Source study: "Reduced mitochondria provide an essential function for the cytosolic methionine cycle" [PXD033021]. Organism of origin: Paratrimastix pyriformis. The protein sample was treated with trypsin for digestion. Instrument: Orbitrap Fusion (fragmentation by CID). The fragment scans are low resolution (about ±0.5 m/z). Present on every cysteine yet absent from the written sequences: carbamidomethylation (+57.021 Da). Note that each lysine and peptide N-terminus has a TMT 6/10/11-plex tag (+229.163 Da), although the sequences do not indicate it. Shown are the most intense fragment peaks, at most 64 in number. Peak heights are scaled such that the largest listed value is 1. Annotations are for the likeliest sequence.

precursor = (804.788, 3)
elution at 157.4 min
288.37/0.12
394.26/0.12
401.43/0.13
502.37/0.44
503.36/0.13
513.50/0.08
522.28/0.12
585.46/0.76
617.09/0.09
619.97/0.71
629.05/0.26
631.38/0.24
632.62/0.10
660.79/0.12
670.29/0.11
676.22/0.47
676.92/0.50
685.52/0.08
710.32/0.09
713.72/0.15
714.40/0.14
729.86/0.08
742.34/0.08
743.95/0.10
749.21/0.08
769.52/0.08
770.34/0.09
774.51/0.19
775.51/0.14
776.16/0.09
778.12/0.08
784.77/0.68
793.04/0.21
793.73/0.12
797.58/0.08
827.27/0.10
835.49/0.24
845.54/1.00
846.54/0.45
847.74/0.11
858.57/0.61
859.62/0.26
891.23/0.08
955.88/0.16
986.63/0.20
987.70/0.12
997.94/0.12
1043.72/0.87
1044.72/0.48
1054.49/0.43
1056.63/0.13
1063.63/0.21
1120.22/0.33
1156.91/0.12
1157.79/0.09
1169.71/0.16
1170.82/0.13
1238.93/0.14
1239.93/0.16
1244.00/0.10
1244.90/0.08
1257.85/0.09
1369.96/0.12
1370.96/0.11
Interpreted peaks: 288.37 [y2 +LR], 502.37 [y4 +TL], 631.38 [y5 +E], 858.57 [y8 +GGL], 986.63 [y9 +Q], 1043.72 [y10 +G], 522.28 [y10++], 784.77 [y15++], 774.51 [b5], 845.54 [b6 +A], 1056.63 [b8 +PN], 1169.71 [b9 +L], 585.46 [b9++], 629.05 [b10++ +S], 1369.96 [b11 +I], 778.12 [b13++ +GQ], 513.50 [y10-H2O++], 619.97 [b10-H2O++], 797.58 [b14-H2O++], 401.43 [y3 or y7++], 685.52 [b11++ or b4-H2O], 503.36 [y4 M+1], 846.54 [b6 M+1], 859.62 [y8 M+1], 987.70 [y9 M+1], 1044.72 [y10 M+1], 1170.82 [b9 M+1], 1370.96 [b11 M+1]
Plausible peptides:
* LSWSAAPNLSIGQGGLETLLR (firm)
Mods: only the fixed ones
Formula: C105[13C]4H179N28[15N]O32
Calculated monoisotopic mass: 2411.3375 Da
Bonds covered: 11 of 20
Protein: Uncharacterized protein (PAPYR_2136, A0ABQ8UQW6)
Organism: Paratrimastix pyriformis
Precursor neutral mass: 2411.342 Da